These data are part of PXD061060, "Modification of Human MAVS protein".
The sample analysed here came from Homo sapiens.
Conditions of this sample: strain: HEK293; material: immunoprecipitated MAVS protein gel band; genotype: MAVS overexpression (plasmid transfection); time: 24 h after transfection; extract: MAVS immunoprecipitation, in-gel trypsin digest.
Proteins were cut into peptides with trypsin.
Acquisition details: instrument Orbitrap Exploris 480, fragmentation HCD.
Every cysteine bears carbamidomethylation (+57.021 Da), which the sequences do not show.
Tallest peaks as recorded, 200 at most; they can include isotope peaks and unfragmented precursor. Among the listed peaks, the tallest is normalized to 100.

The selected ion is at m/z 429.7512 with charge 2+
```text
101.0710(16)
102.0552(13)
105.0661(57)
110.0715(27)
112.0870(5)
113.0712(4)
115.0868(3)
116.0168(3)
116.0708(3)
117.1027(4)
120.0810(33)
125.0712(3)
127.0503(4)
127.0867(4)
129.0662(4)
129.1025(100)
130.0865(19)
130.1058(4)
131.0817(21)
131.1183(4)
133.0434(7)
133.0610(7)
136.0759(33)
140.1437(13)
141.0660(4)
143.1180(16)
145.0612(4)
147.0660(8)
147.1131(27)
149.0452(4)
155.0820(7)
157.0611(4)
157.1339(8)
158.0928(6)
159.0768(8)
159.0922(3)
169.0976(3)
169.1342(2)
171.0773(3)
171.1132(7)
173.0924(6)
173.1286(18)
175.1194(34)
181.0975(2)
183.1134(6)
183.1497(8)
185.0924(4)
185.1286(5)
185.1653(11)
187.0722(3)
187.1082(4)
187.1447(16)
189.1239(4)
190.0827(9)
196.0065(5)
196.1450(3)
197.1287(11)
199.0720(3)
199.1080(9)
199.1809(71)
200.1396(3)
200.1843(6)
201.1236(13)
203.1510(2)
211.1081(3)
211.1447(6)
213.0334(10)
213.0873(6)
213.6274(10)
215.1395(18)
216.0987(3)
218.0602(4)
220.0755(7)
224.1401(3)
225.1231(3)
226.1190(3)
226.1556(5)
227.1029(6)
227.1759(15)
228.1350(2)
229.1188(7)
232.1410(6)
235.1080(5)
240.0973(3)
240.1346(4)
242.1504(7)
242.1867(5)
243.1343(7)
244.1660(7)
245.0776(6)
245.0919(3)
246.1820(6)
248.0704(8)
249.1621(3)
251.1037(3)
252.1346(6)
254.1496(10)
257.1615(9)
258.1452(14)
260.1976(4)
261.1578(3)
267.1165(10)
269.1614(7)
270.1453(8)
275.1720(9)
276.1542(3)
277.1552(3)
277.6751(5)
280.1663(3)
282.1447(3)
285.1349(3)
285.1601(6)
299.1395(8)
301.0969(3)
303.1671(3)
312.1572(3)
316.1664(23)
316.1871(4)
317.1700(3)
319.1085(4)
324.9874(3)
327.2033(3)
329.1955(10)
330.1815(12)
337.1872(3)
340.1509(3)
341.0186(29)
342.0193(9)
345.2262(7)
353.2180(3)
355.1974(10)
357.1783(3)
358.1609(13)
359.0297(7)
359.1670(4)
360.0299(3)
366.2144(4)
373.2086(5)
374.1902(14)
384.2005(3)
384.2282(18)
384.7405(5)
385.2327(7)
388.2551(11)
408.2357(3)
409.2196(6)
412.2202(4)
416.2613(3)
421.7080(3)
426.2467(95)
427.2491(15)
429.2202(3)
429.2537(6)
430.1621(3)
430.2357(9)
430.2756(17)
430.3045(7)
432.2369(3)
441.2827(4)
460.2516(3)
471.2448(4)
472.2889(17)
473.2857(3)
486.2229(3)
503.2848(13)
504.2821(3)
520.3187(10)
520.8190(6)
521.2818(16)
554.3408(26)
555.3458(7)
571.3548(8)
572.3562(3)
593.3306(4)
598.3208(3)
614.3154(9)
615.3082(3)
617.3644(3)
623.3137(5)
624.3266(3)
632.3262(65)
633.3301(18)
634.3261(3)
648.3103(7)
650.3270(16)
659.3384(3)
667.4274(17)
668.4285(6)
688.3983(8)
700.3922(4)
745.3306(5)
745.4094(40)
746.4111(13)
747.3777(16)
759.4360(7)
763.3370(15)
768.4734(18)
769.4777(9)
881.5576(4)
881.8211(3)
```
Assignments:
y1-H2O 129.10
a2 199.18
y5 632.33
y6 745.41
y1 147.11
y1-NH3 130.09
y5 isotope 633.33
Imm-Q 101.07
b2 227.18
y2-NH3 258.15
y6 isotope 746.41
y4 503.28
LED internal 358.16
Imm-E 102.06
y3 388.26
y2 275.17
y5-H2O 614.32
y2-H2O 257.16
a2 isotope 200.18
y6^2+ 373.21
b4 471.24
y1-H2O isotope 130.11
LED internal isotope 359.17
LED-H2O internal 340.15
DLQ internal 357.18
EDLQ internal 486.22
What it could be:
1) LLEDLQK | 95%
Modified residues: none
Chemical formula: C38H67N9O13
Calculated monoisotopic mass: 857.4858 Da
Intensity explained: 27%
Cleavages seen: 6 of 6
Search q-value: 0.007
Order taken from the database: none
Another precursor seems to contribute: SCGTLTLKPPGR/3 at m/z 429.57, with y1 175.12, y2 232.14, b2 248.07, y3 329.20, y4 426.25, y5 554.34, y6 667.43, y7 768.47, y8 881.56